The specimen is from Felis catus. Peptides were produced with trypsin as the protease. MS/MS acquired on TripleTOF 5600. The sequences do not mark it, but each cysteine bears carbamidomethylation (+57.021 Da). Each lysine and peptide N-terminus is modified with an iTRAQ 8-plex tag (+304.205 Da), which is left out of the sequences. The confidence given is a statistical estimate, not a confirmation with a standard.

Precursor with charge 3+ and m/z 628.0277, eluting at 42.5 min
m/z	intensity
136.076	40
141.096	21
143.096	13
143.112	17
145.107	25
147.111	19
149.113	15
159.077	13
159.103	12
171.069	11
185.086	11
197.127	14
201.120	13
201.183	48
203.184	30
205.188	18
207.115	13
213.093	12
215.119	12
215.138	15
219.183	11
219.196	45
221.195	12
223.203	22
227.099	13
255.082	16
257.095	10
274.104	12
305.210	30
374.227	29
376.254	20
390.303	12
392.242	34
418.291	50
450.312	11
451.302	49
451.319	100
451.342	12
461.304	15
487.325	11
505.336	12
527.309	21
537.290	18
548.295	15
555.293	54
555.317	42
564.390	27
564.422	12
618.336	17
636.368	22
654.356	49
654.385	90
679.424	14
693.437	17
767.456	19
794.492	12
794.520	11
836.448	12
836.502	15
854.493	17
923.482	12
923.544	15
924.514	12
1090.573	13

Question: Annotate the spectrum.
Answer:
451.319  y1 +K
693.437  y3 +EL
794.492  y4 +T
392.242  b1 +S
555.317  b2 +Y
654.385  b3 +V
767.456  b4 +I
854.493  b5 +S
923.544  y5-18
537.290  b2-18
636.368  b3-18
527.309  a2
136.076  Imm-Y

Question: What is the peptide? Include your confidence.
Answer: SYVISSFTELK
Probability: 0.99
Other contenders: none

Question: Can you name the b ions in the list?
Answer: b1, b2, b3, b4 and b5.

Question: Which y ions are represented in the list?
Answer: y1, y3 and y4.

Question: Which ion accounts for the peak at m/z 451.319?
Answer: You are looking at y1 at m/z 451.319, which corresponds to the last residue (K), charge 1+.

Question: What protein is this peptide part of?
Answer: 1-phosphatidylinositol 4,5-bisphosphate phosphodiesterase (PLCB2, A0ABI7YBF0), residues 568 to 578.